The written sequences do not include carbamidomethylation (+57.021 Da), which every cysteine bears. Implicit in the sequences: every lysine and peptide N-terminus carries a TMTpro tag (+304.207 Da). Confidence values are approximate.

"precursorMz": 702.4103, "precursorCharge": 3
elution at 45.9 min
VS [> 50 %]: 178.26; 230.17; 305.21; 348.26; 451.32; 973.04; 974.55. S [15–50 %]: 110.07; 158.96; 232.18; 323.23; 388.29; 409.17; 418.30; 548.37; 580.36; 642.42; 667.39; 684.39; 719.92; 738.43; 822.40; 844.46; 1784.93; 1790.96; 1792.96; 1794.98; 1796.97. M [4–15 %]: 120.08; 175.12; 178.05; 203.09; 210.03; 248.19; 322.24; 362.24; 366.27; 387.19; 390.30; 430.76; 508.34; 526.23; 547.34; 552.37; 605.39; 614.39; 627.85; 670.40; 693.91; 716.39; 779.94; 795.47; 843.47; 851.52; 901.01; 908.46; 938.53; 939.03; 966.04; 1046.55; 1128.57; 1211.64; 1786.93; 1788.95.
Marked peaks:
ion	m/z
y1 +K	451.32
y2 +E	580.36
y3 +S	667.39
y4 +A	738.43
y5 +L	851.52
y6 2+ +K	642.42
y8 2+ +CD	779.94
y9 2+ +E	844.46
b1 +L	418.30
b2 +E	547.34
b4 +CD	822.40
b5 2+ +K	627.85
b6 2+ +L	684.39
b7 2+ +A	719.92
a1	390.30
tag ion	305.21
Sequences that fit:
1) LECDKLASEK, 99%
Modifications: only the fixed ones
Precursor mass error: +3.4 ppm
Matched intensity: 31%
Bonds covered: 8 of 9
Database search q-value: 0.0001
Protein match: TLE family member 5 (Tle5, P63002)
Species: Mus musculus
Observed mass: 2104.209 Da

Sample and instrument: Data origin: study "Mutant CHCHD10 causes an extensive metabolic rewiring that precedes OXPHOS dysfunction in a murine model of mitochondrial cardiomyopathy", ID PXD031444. The sample was prepared from Mus musculus. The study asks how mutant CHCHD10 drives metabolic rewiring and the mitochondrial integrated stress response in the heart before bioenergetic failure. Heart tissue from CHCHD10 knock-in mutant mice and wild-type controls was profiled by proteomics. Sample details: material: heart. The protease here was trypsin. Fragmentation by HCD; spectra measured on Orbitrap Fusion Lumos.